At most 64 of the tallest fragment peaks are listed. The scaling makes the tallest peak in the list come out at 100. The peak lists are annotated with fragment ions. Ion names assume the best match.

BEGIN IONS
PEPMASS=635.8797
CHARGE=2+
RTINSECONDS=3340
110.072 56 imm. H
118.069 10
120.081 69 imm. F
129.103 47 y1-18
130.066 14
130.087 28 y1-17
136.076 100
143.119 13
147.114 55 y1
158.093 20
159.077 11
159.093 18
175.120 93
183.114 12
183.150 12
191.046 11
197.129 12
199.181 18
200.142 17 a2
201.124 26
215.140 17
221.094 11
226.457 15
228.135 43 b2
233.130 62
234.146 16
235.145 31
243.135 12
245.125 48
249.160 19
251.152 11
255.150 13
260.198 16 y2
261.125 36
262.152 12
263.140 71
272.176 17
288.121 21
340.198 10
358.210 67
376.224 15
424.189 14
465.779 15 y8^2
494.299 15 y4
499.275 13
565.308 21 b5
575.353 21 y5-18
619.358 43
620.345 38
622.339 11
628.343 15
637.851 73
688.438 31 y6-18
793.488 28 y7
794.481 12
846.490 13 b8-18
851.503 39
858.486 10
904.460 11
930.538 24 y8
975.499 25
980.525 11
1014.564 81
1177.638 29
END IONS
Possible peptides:
* LNLHSIVSFLK, near certain, 99%
Modifications: none | Backbone bonds with an ion: 7 of 10 | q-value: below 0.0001 | Observed mass: 1269.745 Da

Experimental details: Digestion protease: trypsin. Acquired with HCD fragmentation.